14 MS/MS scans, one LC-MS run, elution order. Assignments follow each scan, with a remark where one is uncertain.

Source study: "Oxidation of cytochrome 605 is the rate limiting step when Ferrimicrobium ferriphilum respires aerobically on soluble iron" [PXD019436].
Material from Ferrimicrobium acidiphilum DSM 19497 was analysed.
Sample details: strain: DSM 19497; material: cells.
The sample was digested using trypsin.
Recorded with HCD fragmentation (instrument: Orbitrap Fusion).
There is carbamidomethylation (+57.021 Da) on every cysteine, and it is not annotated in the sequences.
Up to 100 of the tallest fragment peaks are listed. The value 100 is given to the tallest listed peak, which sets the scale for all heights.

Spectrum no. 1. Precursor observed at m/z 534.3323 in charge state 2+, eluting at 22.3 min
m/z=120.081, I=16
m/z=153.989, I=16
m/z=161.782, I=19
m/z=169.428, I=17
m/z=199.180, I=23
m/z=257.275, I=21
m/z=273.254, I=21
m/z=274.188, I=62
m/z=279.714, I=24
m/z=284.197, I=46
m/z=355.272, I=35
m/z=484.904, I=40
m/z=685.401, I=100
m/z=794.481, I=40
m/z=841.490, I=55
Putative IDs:
1) ILGVPAKDVR, high
Fragment annotation:
199.180	a2
274.188	y2
284.197	b3
685.401	y6
794.481	b8
841.490	y8

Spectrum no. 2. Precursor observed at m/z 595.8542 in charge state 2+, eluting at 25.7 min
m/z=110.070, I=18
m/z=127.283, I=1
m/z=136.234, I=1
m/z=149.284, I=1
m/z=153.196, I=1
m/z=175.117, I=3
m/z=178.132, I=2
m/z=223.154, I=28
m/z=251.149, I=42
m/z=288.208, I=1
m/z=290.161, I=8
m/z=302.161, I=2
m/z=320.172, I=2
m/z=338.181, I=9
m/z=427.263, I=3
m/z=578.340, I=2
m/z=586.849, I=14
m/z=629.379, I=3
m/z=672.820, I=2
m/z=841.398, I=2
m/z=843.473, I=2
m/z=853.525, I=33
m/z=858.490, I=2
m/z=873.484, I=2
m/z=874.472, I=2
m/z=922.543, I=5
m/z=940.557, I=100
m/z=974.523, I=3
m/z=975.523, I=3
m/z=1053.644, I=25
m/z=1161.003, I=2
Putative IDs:
1) HLSPNQIILR, very high
Fragment annotation:
110.070	imm H
175.117	y1
223.154	a2
251.149	b2
288.208	y2
320.172	b3-H2O
338.181	b3
427.263	y7++
586.849	parent-H2O++
853.525	y7
922.543	y8-H2O
940.557	y8
1053.644	y9

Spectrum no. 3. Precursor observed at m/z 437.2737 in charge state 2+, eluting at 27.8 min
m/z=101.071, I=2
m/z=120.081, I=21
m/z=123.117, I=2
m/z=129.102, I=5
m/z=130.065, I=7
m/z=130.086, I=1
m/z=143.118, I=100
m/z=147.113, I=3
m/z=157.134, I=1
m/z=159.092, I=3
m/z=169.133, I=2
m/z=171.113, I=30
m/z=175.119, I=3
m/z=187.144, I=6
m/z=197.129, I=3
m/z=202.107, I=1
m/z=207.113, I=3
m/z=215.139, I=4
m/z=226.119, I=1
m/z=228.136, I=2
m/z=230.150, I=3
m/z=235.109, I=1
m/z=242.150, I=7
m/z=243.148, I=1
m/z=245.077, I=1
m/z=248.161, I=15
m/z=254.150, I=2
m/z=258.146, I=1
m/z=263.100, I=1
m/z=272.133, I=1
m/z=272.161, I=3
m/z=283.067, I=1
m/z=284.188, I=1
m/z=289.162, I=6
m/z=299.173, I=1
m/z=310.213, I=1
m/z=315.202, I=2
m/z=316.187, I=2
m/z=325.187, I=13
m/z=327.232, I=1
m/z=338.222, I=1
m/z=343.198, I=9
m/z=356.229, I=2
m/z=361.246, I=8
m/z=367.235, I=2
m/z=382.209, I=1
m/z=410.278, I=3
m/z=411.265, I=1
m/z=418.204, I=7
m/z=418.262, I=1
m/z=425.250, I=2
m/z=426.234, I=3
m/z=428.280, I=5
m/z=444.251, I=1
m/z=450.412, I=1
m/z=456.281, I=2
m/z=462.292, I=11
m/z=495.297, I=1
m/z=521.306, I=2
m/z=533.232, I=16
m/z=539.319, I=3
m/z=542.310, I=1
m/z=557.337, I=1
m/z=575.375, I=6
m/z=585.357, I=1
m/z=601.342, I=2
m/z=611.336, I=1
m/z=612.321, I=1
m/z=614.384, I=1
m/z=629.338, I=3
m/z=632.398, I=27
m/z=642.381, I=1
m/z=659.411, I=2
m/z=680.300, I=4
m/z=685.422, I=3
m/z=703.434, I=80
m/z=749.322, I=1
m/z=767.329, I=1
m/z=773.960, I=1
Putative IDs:
1) GIAGLTITK, very high
Fragment annotation:
129.102	y1-H2O
130.086	y1-NH3
143.118	a2
147.113	y1
171.113	b2
187.144	int LT-CO
197.129	int LT-H2O
215.139	int LT
230.150	y2-H2O
242.150	b3
248.161	y2
254.150	int GLT-H2O
272.161	int GLT
299.173	b4
316.187	int TIT
343.198	int AGLT
361.246	y3
462.292	y4
495.297	b6-H2O
575.375	y5
614.384	y6-H2O
632.398	y6
685.422	y7-H2O
703.434	y7

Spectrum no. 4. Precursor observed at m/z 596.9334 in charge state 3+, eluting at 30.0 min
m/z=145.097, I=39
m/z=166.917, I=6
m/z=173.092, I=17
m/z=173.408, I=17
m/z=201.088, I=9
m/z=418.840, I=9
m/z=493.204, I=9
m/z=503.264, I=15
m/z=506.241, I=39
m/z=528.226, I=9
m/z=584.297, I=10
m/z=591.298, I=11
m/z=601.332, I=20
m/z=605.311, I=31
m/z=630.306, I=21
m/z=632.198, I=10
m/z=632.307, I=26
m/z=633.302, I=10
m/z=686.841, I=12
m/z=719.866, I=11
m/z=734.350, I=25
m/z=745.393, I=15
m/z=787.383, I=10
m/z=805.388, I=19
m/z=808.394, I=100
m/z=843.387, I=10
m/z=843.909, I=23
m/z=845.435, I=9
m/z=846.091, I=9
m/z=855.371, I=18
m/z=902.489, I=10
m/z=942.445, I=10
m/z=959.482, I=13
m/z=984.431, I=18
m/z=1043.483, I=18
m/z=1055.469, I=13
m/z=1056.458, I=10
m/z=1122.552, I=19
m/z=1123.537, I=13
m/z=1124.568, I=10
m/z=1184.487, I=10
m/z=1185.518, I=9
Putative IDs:
1) GM[Oxidation]DHVIDAEAEVMEAR, high
Fragment annotation:
506.241	y4
528.226	b10++
605.311	y5
734.350	y6
787.383	y7-H2O
805.388	y7
855.371	b8
1184.487	b11

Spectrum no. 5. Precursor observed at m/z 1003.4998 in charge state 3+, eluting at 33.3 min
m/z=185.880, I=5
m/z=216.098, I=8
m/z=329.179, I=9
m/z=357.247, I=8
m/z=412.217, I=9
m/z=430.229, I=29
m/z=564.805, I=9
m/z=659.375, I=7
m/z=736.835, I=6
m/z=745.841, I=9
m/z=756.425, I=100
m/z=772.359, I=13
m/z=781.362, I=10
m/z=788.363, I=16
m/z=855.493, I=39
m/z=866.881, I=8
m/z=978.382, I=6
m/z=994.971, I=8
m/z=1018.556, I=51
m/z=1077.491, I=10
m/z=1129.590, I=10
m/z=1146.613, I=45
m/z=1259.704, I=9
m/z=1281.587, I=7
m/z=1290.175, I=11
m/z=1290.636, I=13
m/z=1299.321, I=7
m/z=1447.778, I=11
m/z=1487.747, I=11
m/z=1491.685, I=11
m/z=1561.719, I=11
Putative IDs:
1) SQLTPTCPTSTTNTASTLQYVPSTNPLK, high
Fragment annotation:
216.098	b2
329.179	b3
357.247	y3
412.217	b4-H2O
430.229	b4
564.805	y10-H2O++
659.375	y6
756.425	y7
788.363	b7
855.493	y8
1018.556	y9
1129.590	y10-NH3
1146.613	y10
1259.704	y11
1447.778	y13
1561.719	b15

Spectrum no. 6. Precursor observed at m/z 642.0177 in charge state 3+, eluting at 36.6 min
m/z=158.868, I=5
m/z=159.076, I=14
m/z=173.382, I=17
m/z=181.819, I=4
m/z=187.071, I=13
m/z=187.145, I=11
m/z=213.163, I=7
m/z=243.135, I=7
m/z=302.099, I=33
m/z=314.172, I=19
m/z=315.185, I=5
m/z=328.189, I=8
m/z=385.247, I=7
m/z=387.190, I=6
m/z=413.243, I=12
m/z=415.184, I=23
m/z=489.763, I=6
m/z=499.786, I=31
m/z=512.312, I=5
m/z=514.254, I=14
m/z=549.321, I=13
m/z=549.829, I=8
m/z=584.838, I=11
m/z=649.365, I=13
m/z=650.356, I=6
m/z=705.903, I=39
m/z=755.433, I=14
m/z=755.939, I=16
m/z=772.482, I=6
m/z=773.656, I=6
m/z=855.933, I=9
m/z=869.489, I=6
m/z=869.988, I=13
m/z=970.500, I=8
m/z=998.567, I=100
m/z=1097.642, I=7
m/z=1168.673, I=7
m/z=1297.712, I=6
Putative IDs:
1) DADLVIEAVPENLELKR, very high
Fragment annotation:
159.076	a2
187.071	b2
213.163	int LV
243.135	int IE
302.099	b3
314.172	int IEA
328.189	int DLV
387.190	a4
413.243	int VIEA
415.184	b4
499.786	y8++
514.254	b5
549.321	y9++
584.838	y10++
649.365	y11++
705.903	y12++
755.433	y13++
755.939	y13++ M+1
772.482	y6
869.489	y15++
998.567	y8
1097.642	y9
1168.673	y10
1297.712	y11

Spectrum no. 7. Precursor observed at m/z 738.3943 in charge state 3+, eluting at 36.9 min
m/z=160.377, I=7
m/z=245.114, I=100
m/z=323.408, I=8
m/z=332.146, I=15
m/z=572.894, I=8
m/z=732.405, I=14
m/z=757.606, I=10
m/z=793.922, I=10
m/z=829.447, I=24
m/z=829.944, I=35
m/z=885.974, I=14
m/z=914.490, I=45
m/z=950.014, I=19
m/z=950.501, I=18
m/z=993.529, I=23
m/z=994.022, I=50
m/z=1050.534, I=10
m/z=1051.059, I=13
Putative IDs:
1) LNSAGLASAQTHYLAALNLER, high
Fragment annotation:
732.405	parent-H2O+++
793.922	y14++
829.447	y15++
829.944	y15++ M+1
885.974	y16++
914.490	y17++
950.014	y18++
993.529	y19++
994.022	y19++ M+1
1050.534	y20++

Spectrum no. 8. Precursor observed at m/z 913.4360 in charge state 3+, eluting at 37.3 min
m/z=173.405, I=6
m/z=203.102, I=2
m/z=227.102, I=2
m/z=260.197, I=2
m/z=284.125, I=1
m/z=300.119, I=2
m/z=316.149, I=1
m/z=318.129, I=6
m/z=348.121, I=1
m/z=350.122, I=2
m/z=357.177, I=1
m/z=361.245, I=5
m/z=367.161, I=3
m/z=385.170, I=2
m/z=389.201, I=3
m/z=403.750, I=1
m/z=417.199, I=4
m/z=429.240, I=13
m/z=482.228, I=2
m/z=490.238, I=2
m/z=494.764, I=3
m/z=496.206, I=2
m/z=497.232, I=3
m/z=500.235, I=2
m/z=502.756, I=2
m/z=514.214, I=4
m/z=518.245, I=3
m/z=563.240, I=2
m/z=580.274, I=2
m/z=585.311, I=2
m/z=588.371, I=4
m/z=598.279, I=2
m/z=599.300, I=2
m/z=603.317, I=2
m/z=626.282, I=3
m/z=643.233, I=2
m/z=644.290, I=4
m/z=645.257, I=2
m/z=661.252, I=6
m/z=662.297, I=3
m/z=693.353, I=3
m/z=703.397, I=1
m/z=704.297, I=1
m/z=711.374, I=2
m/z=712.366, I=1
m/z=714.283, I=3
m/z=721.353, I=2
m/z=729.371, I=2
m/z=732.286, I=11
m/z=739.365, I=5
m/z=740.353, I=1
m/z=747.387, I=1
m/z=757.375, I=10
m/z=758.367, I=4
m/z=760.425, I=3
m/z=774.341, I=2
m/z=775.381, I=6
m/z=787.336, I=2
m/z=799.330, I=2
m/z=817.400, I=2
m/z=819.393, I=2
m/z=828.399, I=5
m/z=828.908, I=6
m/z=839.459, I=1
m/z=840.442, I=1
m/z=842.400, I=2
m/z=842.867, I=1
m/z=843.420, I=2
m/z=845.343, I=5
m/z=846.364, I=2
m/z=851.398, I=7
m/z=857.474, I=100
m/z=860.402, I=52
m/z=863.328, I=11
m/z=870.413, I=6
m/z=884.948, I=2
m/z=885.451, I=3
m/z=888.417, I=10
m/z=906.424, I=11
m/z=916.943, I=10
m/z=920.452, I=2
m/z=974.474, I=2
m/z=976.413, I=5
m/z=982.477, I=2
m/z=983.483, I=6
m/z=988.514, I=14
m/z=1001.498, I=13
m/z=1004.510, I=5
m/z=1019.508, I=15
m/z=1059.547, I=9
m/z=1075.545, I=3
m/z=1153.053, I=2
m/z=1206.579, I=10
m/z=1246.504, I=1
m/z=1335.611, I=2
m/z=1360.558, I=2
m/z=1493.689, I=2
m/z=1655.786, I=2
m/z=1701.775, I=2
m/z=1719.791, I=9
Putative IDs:
1) TTDVTGSIMLPEGTEM[Oxidation]AMPGDNITIK, moderate
2) TTDVTGSIMLPEGTEMAM[Oxidation]PGDNITIK, very low
The site of the modification is ambiguous.
Fragment annotation for the first candidate:
203.102	b2
227.102	int PE
260.197	y2
284.125	int PEG
300.119	b3-H2O
316.149	int TDV
318.129	b3
348.121	int EM[Oxidation]A
350.122	int M[Oxidation]AM
361.245	y3
385.170	int PEGT
389.201	a4
417.199	b4
429.240	y8++
494.764	y9++
497.232	int PGDNI
500.235	b5-H2O
514.214	int PEGTE
518.245	b5
588.371	y5
598.279	int PGDNIT
644.290	b7-H2O
661.252	int PEGTEM[Oxidation]
662.297	b7
703.397	y6
747.387	a8
757.375	b8-H2O
760.425	y7
775.381	b8
828.399	y16-CH4SO++
828.908	y16-CH4SO++ M+1
839.459	y8-H2O
840.442	y8-NH3
851.398	y16-H2O++
857.474	y8
860.402	y16++
884.948	y17-CH4SO++
885.451	y17-CH4SO++ M+1
888.417	b9-H2O
906.424	b9
916.943	y17++
988.514	y9
1001.498	b10-H2O
1019.508	b10
1059.547	y10
1153.053	y22-NH3++
1206.579	y11
1493.689	y14
1655.786	y16-CH4SO
1701.775	y16-H2O
1719.791	y16

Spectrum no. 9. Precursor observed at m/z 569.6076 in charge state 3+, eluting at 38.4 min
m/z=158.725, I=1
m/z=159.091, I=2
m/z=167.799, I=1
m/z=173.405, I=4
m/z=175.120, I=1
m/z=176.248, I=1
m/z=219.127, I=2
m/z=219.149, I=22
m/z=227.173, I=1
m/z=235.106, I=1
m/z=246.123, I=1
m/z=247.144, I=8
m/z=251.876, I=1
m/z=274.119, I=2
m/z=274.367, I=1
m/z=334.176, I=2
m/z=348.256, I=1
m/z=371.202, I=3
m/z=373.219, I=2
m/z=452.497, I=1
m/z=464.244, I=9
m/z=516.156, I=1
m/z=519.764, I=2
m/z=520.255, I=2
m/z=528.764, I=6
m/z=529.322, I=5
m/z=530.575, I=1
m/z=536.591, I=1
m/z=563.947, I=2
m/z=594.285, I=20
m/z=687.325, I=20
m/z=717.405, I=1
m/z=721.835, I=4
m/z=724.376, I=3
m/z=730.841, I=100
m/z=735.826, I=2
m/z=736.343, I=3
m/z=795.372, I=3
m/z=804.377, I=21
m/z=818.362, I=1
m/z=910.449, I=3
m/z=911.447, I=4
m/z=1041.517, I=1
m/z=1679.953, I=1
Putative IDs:
1) VFSWMEWPDRPTR, very high
Fragment annotation:
159.091	imm W
175.120	y1
219.149	a2
235.106	int FS
246.123	int SW-CO
247.144	b2
274.119	int SW
334.176	b3
371.202	y6++
373.219	y3
464.244	y7++
519.764	y8-H2O++
520.255	b4
528.764	y8++
529.322	y4
594.285	y9++
687.325	y10++
721.835	y11-H2O++
724.376	y6-NH3
730.841	y11++
795.372	y12-H2O++
804.377	y12++
910.449	y7-NH3

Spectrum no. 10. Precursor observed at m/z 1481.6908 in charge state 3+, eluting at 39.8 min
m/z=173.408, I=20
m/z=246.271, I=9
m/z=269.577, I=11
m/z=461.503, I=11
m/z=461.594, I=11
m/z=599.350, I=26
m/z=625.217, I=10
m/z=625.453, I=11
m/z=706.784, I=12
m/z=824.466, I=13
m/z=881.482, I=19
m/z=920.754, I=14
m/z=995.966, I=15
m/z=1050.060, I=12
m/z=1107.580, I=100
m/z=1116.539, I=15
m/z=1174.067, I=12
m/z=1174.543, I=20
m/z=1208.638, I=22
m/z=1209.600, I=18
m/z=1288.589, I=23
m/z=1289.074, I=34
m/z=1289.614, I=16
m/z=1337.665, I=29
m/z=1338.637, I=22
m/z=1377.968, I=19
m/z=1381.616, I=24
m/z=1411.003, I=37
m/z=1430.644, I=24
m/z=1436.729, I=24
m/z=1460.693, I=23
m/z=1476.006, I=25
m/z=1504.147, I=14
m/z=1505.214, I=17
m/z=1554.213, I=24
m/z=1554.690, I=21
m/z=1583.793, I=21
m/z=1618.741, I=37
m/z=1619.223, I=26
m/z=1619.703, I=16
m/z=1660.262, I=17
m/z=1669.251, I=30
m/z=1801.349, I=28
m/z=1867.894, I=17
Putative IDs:
1) VDVGWSEAPEAHHWELFLQDNDGGAVM[Oxidation]VETPEGPQPVEVR, high
Fragment annotation:
599.350	y5
824.466	y7
881.482	y8
995.966	b17++
1107.580	y10
1116.539	b19++
1208.638	y11
1288.589	b22++
1337.665	y12
1430.644	b26++
1436.729	y13
1476.006	parent-NH3+++
1504.147	b27++
1583.793	y14
1660.262	b30-NH3++
1867.894	y18

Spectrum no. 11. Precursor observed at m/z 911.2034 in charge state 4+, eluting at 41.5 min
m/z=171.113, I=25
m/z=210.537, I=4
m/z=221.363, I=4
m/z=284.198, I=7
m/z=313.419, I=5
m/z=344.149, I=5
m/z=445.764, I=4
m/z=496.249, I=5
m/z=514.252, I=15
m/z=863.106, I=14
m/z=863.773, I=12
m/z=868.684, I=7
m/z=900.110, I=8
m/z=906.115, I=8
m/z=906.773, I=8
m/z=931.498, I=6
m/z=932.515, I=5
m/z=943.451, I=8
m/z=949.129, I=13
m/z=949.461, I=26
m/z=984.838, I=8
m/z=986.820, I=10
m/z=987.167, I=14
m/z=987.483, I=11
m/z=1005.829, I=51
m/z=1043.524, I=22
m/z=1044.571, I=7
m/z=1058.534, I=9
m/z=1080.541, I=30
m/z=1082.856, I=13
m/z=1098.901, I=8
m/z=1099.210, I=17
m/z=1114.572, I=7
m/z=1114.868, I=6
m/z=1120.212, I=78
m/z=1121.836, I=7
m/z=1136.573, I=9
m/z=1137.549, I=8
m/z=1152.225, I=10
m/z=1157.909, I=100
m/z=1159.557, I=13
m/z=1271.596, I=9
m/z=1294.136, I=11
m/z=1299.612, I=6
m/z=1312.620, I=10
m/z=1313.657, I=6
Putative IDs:
1) AVIDDLGLEEPSKDPTQMRPEEM[Oxidation]IAEIQELTK, low
2) AVIDDLGLEEPSKDPTQM[Oxidation]RPEEMIAEIQELTK, very low
The site of the modification is ambiguous.
Fragment annotation for the first candidate:
171.113	b2
284.198	b3
514.252	b5
863.106	y22+++
868.684	y30++++
906.115	y23+++
949.129	y24+++
949.461	y24+++ M+1
986.820	y25+++
1005.829	y26+++
1043.524	y27+++
1080.541	y18++
1120.212	y29+++
1157.909	y30+++
1294.136	y22++
1299.612	b23++

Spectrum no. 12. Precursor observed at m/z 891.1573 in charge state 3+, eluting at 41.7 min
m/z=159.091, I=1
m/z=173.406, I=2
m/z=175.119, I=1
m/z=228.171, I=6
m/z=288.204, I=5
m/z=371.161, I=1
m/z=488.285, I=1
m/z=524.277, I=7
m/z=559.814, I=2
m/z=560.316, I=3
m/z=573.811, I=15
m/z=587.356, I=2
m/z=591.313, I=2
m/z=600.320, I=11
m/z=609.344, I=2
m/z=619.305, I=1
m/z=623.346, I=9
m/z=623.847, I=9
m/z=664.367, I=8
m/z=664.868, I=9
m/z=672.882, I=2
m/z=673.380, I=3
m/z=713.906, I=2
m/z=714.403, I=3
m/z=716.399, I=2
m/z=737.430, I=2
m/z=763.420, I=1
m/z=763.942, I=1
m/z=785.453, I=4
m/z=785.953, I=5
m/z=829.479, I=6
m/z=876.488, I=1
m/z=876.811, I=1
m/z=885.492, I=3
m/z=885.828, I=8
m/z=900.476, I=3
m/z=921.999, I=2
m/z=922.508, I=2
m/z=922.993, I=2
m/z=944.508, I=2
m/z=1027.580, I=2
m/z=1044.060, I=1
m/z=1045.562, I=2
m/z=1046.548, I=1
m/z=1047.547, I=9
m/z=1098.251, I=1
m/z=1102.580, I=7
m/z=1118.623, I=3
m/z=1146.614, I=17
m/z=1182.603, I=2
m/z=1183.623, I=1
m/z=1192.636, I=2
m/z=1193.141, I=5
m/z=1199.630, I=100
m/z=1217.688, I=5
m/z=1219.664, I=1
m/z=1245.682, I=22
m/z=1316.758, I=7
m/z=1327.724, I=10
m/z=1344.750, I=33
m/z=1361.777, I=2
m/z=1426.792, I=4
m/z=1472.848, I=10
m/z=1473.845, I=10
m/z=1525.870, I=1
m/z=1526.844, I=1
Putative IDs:
1) WFERPLAFVVVKPGTDLEVAELR, very high
Fragment annotation:
159.091	imm W
175.119	y1
228.171	int VK
288.204	y2
488.285	y4
524.277	b8++
573.811	b9++
587.356	y5
591.313	y11-H2O++
600.320	y11++
619.305	b4
623.346	b10++
623.847	b10++ M+1
664.367	y12++
664.868	y12++ M+1
672.882	b11++
713.906	y13++
714.403	y13++ M+1
716.399	y6
785.453	b13++
785.953	b13++ M+1
829.479	y7
885.492	parent-NH3+++
885.828	parent-NH3+++ M+1
900.476	b7
921.999	b16++
922.508	b16++ M+1
944.508	y8
1045.562	y9
1047.547	b8
1102.580	y10
1118.623	a9
1146.614	b9
1182.603	y11-NH3
1183.623	b21-H2O++
1192.636	b21++
1193.141	b21++ M+1
1199.630	y11
1217.688	a10
1245.682	b10
1316.758	a11
1327.724	y12
1344.750	b11
1426.792	y13
1472.848	b12
1473.845	b12 M+1
1525.870	y14

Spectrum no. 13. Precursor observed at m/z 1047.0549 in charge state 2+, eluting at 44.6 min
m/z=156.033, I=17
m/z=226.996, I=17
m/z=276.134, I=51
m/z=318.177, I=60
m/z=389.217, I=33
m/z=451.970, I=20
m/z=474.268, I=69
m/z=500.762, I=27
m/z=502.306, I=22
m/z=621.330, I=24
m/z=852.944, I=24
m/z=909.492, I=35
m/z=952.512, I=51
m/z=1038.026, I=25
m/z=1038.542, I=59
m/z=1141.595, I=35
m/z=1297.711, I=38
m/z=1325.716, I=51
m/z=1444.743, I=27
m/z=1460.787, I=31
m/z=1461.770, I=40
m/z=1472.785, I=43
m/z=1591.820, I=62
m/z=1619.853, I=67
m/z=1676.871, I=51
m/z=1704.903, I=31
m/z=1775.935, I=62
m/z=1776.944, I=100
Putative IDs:
1) FQILMYRPLYFFGVGNK, very high
Fragment annotation:
276.134	b2
318.177	y3
389.217	b3
474.268	y5
502.306	b4
621.330	y6
852.944	y14++
909.492	y15++
952.512	b7
1038.542	parent-NH3++
1141.595	y10
1297.711	y11
1325.716	b10
1460.787	y12
1472.785	b11
1591.820	y13
1619.853	b12
1676.871	b13
1704.903	y14
1775.935	b14
1776.944	b14 M+1

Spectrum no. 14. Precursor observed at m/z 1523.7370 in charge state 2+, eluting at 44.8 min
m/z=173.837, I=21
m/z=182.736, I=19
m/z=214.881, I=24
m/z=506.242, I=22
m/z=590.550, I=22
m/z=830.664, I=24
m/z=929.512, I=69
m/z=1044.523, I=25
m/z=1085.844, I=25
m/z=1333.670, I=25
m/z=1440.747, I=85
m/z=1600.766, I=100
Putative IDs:
1) ANVEYTGAEAVDLLCPEGLDPQLEAPFK, low
Fragment annotation:
929.512	y8
1044.523	y9
1440.747	y13
1600.766	y14